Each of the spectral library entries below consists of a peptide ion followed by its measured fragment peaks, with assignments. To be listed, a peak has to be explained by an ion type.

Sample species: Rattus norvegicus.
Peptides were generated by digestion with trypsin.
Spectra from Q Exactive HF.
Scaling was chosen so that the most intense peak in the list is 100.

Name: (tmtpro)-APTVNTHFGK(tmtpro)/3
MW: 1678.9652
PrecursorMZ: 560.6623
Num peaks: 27
110.071 100 immonium H
120.081 5 immonium F
214.119 3 internal VN
239.114 6 internal TH
257.140 5 internal HF-CO
285.135 4 internal HF
305.215 19 tag ion
348.257 7 a1
376.252 42 b1
412.219 3 internal PTVN
451.320 28 y1
508.342 51 y2
556.342 11 b3-H2O
574.352 30 b3
645.426 6 a4
655.410 78 y3
673.421 28 b4
787.464 28 b5
792.469 29 y4
860.516 6 a6
870.502 14 b6-H2O
888.511 36 b6
893.517 8 y5
1007.560 11 y6
1025.574 6 b7
1172.641 3 b8
1304.730 15 y9
Est. probability: 99%

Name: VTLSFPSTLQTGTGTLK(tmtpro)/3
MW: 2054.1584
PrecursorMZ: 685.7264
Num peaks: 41
120.081 17 immonium F
159.076 6 internal TG
173.128 20 a2
183.113 18 b2-H2O
185.092 6 internal PS
187.144 16 internal TL-CO
197.128 4 internal TL-H2O
201.123 26 b2
207.113 4 internal SF-CO
215.139 9 internal TL
235.108 3 internal SF
242.150 5 internal LQ
268.129 18 internal PST-H2O
284.160 16 internal TLS-H2O
286.140 13 internal PST
296.197 17 b3-H2O
302.170 10 internal TLS
305.215 4 tag ion
343.196 4 internal TLQ
383.229 16 b4-H2O
399.224 8 internal PSTL
401.239 7 b4
451.320 100 y1
527.282 16 internal PSTLQ
530.297 5 b5-H2O
546.323 4 y8-H2O++
564.404 50 y2
628.329 4 internal PSTLQT
665.452 18 y3
704.462 14 y4-H2O
722.473 34 y4
805.509 5 y5-H2O
815.429 4 b8-H2O
823.521 11 y5
862.532 20 y6-H2O
880.542 19 y6
963.580 26 y7-H2O
981.591 15 y7
1091.638 9 y8-H2O
1109.650 5 y8
1489.855 16 y12-H2O
Est. probability: 99%

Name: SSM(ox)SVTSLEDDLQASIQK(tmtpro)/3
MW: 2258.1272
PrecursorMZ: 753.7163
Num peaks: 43
173.129 13 internal VT-CO
200.103 4 internal QA
201.123 8 internal VT
217.064 6 internal SM(ox)-H2O
235.075 5 internal SM(ox)
242.150 9 internal LQ
243.134 3 internal LE
269.125 6 internal QAS-H2O
287.135 3 internal QAS
304.096 6 b3-H2O
305.215 9 tag ion
322.107 7 b3
342.093 5 internal EDD-H2O
344.144 3 internal DDL
357.177 4 internal DLQ
360.104 8 internal EDD
391.129 21 b4-H2O
409.139 8 b4
445.194 4 internal SLED
451.320 69 y1
473.188 8 internal LEDD
480.213 7 a5
490.197 17 b5-H2O
508.208 6 b5
561.369 20 y2-H2O
562.352 44 y2-NH3
579.379 100 y2
591.245 6 b6-H2O
609.254 6 b6
678.276 4 b7-H2O
692.463 27 y3
696.286 3 b7
762.470 4 y4-NH3
779.495 43 y4
791.362 9 b8-H2O
809.372 5 b8
832.522 3 y5-H2O
850.532 31 y5
960.580 3 y6-H2O
961.567 5 y6-NH3
978.591 7 y6
1150.458 5 b11-H2O
1168.468 13 b11
Est. probability: 98%